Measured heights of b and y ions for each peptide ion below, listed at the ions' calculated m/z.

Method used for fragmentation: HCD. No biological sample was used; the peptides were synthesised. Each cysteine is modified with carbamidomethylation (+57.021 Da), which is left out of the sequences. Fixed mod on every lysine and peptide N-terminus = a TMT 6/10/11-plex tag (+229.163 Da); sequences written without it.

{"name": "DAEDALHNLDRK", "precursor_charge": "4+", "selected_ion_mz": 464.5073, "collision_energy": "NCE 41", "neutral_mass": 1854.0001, "peakList": [[874.531,20,"y5"],[844.425,60,"b6"],[731.341,290,"b5"],[660.304,999,"b4"],[655.873,40,"y9²⁺"],[598.359,50,"y8²⁺"],[562.841,110,"y7²⁺"],[545.277,280,"b3"],[532.377,40,"y2"],[506.298,470,"y6²⁺"],[437.769,350,"y5²⁺"],[416.234,310,"b2"],[380.748,60,"y4²⁺"],[376.276,130,"y1"],[345.197,250,"b1"],[337.868,140,"y6³⁺"],[324.206,10,"y3²⁺"],[266.692,160,"y2²⁺"],[178.130,10,"y2³⁺"]]}

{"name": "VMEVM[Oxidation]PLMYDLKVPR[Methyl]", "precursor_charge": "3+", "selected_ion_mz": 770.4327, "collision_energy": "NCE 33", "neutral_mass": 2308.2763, "peakList": [[1474.865,100,"y10"],[1454.693,50,"b10"],[1264.729,120,"y8"],[1133.688,140,"y7"],[1012.555,90,"b13²⁺"],[991.030,130,"y14²⁺"],[970.625,110,"y6"],[963.021,60,"b12²⁺"],[860.988,40,"y12²⁺"],[855.598,90,"y5"],[835.426,310,"b5"],[811.454,50,"y11²⁺"],[742.514,60,"y4"],[737.936,380,"y10²⁺"],[689.410,110,"y9²⁺"],[688.390,340,"b4"],[632.868,60,"y8²⁺"],[589.322,260,"b3"],[567.348,90,"y7²⁺"],[485.816,80,"y6²⁺"],[460.279,100,"b2"],[428.303,999,"y5²⁺"],[385.256,70,"y3"],[371.760,60,"y4²⁺"],[329.239,290,"b1"],[286.187,200,"y2"],[189.135,110,"y1"]]}

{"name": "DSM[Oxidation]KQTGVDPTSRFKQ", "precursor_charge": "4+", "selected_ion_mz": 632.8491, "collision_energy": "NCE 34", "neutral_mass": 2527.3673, "peakList": [[718.876,110,"b9²⁺"],[682.380,10,"y10²⁺"],[651.403,20,"y3"],[546.822,999,"y7²⁺"],[532.794,10,"b5²⁺"],[504.334,10,"y2"],[345.197,30,"b1"]]}

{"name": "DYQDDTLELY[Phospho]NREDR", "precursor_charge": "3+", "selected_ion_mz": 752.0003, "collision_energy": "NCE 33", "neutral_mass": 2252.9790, "peakList": [[1209.547,10,"b8"],[1040.441,30,"b14²⁺"],[982.927,10,"b13²⁺"],[967.421,30,"b6"],[932.362,10,"y6"],[866.373,40,"b5"],[752.327,999,"y11²⁺"],[751.346,30,"b4"],[694.814,40,"y10²⁺"],[636.319,10,"b3"],[523.227,30,"y7²⁺"],[345.197,10,"b1"],[290.146,30,"y2"],[175.119,60,"y1"]]}

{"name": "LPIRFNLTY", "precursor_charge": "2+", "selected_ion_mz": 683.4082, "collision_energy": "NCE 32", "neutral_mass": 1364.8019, "peakList": [[1083.688,30,"b7"],[1023.562,999,"y8"],[970.604,30,"b6"],[926.509,20,"y7"],[813.425,20,"y6"],[592.871,220,"b8²⁺"],[553.391,60,"b3"],[542.347,70,"b7²⁺"],[485.805,70,"b6²⁺"],[355.250,60,"b4²⁺"],[343.254,470,"b1"],[283.129,90,"y2"],[182.081,50,"y1"]]}

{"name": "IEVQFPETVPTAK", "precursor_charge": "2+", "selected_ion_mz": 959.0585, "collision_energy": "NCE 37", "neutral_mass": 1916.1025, "peakList": [[1574.863,10,"y12"],[1445.820,10,"y11"],[1346.752,20,"y10"],[1272.704,60,"b9"],[1218.693,60,"y9"],[1173.635,90,"b8"],[1071.625,270,"y8"],[974.572,20,"y7"],[846.492,360,"b5"],[845.529,70,"y6"],[744.482,90,"y5"],[699.424,639,"b4"],[645.413,999,"y4"],[571.365,330,"b3"],[548.361,30,"y3"],[472.297,569,"b2"],[447.313,140,"y2"],[376.276,190,"y1"],[343.254,210,"b1"]]}

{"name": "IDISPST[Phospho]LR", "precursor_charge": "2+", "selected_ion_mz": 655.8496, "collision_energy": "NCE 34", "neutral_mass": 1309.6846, "peakList": [[853.418,40,"y7"],[842.482,80,"b6"],[755.450,330,"b5"],[658.397,819,"b4"],[571.365,350,"b3"],[458.281,969,"b2"],[343.254,669,"b1"],[288.203,999,"y2"],[175.119,729,"y1"]]}